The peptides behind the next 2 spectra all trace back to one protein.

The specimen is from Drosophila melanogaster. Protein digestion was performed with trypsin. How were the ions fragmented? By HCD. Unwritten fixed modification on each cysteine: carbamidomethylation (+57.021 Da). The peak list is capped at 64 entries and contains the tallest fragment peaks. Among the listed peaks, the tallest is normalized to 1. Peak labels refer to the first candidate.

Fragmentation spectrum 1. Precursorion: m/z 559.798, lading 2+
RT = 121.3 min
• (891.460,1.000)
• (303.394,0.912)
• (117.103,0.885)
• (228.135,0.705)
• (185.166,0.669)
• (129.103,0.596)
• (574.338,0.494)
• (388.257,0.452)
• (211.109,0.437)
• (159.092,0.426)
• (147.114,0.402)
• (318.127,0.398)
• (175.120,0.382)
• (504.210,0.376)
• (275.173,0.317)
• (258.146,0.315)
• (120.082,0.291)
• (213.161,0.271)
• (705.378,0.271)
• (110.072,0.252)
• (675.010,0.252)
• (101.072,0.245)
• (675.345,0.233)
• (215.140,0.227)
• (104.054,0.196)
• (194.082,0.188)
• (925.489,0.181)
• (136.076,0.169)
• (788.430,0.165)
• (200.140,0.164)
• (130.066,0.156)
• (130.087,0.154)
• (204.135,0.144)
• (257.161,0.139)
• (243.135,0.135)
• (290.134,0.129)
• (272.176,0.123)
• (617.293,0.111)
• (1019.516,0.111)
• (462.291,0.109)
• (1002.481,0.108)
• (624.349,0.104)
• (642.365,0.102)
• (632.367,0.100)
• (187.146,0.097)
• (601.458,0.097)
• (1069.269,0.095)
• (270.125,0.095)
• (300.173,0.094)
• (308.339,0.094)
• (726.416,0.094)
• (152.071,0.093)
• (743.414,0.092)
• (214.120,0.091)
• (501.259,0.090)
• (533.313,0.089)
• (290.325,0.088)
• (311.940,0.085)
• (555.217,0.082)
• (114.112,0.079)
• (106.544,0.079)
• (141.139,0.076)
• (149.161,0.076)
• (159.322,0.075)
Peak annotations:
- 891.460: y_6
- 228.135: b_2
- 129.103: y_1-H2O
- 574.338: y_4
- 388.257: y_3
- 211.109: b_2-NH3
- 159.092: immonium W
- 147.114: y_1
- 504.210: WMW internal
- 275.173: y_2
- 258.146: y_2-NH3
- 705.378: y_5
- 101.072: immonium Q
- 104.054: immonium M
- 200.140: a_2
- 130.087: y_1-NH3
- 257.161: y_2-H2O
- 617.293: WMWL internal
- 1019.516: y_7
Possible identities:
1) VQWMWLQK: 99%

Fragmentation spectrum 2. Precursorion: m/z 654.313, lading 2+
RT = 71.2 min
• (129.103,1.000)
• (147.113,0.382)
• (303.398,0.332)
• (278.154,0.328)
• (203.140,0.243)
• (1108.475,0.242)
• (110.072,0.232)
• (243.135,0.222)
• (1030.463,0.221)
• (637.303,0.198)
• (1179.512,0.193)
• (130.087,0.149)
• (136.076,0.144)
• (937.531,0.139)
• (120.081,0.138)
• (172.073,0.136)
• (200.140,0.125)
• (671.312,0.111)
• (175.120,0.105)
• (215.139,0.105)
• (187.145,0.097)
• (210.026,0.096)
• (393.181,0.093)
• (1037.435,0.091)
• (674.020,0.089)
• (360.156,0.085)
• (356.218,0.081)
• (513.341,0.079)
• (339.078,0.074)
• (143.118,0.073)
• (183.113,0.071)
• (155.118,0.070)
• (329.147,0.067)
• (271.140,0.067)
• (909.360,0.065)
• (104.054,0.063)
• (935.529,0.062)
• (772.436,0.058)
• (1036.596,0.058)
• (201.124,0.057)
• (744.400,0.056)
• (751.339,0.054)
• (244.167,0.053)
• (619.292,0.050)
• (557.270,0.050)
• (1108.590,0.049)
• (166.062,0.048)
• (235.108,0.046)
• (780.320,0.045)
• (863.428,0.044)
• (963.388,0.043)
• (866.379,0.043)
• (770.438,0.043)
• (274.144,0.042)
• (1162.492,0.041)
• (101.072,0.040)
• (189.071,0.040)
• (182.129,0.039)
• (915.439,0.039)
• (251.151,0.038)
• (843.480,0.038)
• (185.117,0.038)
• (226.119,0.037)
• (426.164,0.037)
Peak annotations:
- 129.103: y_1-H2O
- 147.113: y_1
- 278.154: y_2
- 1108.475: y_10
- 1030.463: b_10
- 637.303: y_5
- 1179.512: y_11
- 130.087: y_1-NH3
- 120.081: immonium F
- 200.140: b_2
- 671.312: b_7
- 393.181: y_3
- 1037.435: y_9
- 360.156: PFD internal
- 183.113: b_2-NH3
- 104.054: immonium M
- 751.339: y_6
- 619.292: y_5-H2O
- 557.270: b_6
- 963.388: y_8-NH3
- 866.379: y_7
- 1162.492: y_11-NH3
- 182.129: b_2-H2O
- 915.439: b_9
Possible identities:
1) KAAGNDNPFDMK: 90%

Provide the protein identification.
RH49324p (COX5B, Q86NN8).

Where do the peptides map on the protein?
KAAGNDNPFDMK (81-92), VQWMWLQK (127-134).

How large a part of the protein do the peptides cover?
The protein has 154 residues and they cover 20 of them (13%).